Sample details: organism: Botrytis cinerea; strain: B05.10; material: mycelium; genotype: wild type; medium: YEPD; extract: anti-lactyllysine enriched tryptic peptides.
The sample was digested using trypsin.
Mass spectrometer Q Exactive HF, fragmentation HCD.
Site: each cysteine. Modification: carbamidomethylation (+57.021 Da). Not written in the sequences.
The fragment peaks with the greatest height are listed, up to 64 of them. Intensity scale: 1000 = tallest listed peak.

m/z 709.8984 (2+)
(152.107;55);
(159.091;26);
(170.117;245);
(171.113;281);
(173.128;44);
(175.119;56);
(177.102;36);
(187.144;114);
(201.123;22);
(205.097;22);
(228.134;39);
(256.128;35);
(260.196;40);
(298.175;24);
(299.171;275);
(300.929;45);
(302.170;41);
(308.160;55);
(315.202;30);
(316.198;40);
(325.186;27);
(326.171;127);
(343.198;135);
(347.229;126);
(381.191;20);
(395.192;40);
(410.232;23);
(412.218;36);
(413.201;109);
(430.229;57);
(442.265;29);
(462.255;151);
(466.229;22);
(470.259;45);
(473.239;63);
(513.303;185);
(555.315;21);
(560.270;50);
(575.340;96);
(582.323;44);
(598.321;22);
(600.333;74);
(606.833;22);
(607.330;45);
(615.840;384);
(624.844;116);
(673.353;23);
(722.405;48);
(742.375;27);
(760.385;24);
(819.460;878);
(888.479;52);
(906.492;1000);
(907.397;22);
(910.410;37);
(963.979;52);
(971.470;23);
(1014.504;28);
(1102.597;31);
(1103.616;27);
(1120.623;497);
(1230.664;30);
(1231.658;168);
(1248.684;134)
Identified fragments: 260.20 y2 +LK, 347.23 y3 +S, 462.26 y4 +D, 575.34 y5 +L, 722.41 y6 +F, 819.46 y7 +P, 410.23 y7++, 906.49 y8 +S, 1120.62 y9 +K[+86.0368], 1248.68 y10 +Q, 624.84 y10++, 171.11 b2 +AV, 299.17 b3 +Q, 513.30 b4 +K[+86.0368], 600.33 b5 +S, 888.48 y8-H2O, 1230.66 y10-H2O, 1231.66 y10-NH3, 615.84 y10-H2O++, 582.32 b5-H2O, 173.13 int(SL-CO), 201.12 int(SL), 228.13 int(VQ), 302.17 int(K[+86.0368]S), 315.20 int(QK[+86.0368]-CO), 343.20 int(QK[+86.0368]), 412.22 int(QK[+86.0368]S-H2O), 430.23 int(QK[+86.0368]S), 442.27 int(VQK[+86.0368]), 473.24 int(PFLD), 560.27 int(PFLDS), 673.35 int(PFLDSL)
Candidate sequences:
1. AVQK[+86.0368]SPFLDSLK | 90%
Elemental formula: C65H107N15O20 | Calculated mass: 1417.7817 Da | Precursor mass error: +0.4 ppm | Bonds covered: 9 of 11 | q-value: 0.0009 | Precursor neutral mass: 1417.782 Da